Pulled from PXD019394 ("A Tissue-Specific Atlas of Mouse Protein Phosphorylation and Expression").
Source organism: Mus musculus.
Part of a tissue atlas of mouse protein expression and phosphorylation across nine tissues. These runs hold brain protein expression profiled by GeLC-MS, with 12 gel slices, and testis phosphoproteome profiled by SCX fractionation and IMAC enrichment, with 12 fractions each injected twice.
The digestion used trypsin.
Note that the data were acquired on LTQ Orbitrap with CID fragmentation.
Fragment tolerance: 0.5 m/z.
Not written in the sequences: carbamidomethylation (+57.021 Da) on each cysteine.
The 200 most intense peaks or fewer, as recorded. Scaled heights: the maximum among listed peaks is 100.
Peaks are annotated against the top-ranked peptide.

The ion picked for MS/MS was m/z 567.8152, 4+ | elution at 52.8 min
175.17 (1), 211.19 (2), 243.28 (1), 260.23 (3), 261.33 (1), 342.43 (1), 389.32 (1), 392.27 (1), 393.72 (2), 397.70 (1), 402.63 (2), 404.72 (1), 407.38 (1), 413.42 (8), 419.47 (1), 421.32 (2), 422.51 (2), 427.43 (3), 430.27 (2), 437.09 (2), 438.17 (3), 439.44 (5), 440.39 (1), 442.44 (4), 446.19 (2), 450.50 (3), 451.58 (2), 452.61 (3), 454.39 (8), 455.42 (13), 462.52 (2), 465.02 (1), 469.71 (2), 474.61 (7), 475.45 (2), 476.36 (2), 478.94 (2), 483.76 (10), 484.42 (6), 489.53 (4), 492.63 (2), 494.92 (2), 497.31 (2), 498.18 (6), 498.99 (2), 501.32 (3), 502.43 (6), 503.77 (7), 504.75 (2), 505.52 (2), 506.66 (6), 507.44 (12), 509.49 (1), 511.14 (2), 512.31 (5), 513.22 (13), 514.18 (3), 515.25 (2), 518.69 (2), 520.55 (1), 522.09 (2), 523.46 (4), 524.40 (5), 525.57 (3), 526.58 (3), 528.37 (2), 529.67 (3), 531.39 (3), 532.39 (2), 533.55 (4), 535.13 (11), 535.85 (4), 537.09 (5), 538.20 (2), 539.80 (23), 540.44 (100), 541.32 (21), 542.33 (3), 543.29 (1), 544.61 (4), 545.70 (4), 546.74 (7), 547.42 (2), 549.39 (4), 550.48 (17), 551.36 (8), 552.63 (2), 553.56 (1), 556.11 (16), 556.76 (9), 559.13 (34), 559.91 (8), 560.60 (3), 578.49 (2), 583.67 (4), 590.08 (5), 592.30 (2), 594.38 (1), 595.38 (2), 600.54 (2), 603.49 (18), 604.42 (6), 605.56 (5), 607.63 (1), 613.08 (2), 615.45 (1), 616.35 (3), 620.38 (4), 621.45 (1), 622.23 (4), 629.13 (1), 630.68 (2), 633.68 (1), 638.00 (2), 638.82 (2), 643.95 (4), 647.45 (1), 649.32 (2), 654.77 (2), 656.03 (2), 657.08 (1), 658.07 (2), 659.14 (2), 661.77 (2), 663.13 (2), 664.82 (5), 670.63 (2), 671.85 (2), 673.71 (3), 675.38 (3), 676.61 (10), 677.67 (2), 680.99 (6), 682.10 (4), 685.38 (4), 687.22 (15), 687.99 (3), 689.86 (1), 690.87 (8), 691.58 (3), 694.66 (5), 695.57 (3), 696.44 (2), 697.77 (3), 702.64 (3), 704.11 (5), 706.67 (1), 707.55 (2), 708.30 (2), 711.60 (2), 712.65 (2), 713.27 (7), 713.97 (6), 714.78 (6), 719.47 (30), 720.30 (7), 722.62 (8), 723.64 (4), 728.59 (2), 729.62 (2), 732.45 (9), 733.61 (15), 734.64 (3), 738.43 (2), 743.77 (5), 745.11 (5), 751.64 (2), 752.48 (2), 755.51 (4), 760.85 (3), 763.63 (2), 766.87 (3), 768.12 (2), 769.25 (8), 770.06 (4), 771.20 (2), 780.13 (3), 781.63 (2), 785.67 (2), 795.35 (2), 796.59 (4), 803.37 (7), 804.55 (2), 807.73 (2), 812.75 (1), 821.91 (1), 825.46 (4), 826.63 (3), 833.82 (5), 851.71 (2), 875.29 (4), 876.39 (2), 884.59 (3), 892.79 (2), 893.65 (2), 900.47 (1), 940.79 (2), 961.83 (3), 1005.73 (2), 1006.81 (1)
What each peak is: 260.23 y2; 603.49 y5; 732.45 y6; 803.37 y7; 719.47 y19 3+; 825.46 b7; 676.61 b12 2+; 733.61 b13 2+; 769.25 b14 2+; 513.22 b14 3+; 556.11 b15 3+; 604.42 y5 13C; 804.55 y7 13C
Suggested sequence: LPLKEEN[+0.9840]GKEVLNAETIEIK - good, 90%
Calculated monoisotopic mass: 2267.2260 Da
Bond coverage: 7 of 19
Species: Mus musculus
Stretches of unproven order: P2-N7, G8-L12, T16-E18, I19-K20